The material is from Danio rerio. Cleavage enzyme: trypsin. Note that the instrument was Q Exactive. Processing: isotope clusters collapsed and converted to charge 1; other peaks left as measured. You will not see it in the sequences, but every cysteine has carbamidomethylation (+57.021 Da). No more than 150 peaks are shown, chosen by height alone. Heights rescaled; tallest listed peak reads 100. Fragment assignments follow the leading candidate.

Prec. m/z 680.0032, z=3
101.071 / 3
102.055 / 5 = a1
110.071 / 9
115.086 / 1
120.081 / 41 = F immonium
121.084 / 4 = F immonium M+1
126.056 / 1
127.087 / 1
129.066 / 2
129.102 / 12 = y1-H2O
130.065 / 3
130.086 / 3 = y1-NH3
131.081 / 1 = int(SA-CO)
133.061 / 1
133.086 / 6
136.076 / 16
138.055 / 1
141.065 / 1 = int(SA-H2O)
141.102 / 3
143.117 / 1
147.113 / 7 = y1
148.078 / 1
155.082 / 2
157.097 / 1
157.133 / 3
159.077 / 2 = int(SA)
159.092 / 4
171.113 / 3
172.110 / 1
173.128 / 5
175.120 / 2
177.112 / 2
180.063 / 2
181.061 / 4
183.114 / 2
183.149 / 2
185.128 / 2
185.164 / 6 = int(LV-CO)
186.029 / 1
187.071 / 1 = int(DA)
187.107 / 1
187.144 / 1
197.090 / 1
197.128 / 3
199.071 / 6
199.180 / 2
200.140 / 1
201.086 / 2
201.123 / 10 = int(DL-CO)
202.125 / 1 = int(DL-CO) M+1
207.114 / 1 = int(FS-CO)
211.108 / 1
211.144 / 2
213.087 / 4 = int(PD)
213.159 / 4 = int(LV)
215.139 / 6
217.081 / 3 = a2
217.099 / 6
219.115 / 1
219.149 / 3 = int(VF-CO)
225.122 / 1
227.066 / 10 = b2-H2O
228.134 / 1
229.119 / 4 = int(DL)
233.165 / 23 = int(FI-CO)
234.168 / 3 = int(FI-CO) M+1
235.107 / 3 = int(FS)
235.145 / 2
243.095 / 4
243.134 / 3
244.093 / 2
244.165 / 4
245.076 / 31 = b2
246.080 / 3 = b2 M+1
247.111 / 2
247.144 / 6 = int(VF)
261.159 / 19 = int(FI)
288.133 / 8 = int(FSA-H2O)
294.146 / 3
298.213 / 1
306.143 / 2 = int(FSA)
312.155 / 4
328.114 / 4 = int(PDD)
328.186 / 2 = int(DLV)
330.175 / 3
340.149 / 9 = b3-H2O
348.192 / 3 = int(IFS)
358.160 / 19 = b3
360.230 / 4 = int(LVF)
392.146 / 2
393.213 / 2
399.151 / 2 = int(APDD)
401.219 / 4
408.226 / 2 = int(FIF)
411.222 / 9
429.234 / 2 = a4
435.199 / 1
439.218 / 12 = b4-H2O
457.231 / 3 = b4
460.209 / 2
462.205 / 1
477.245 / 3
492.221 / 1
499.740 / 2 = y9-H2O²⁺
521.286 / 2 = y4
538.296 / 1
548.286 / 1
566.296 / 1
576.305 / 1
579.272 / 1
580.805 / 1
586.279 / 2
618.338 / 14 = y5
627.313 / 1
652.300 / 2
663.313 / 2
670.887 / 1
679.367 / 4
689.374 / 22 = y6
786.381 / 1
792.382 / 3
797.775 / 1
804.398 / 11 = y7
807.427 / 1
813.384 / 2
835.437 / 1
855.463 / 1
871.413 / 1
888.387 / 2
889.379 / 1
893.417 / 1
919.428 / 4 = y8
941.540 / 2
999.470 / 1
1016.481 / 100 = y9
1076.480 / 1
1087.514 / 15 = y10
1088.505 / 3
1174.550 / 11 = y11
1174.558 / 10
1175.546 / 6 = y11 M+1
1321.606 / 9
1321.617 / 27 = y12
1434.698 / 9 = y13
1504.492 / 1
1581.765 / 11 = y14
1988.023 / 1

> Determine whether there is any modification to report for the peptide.
No, there is none to report.

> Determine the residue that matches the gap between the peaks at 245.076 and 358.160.
Observed 113.084, residue mass 113.084, matched to leucine or isoleucine (L/I).

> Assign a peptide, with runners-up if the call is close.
{"EDLVFIFSAPDDAPMRSK": "99%"}

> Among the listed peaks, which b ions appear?
b2, b3 and b4.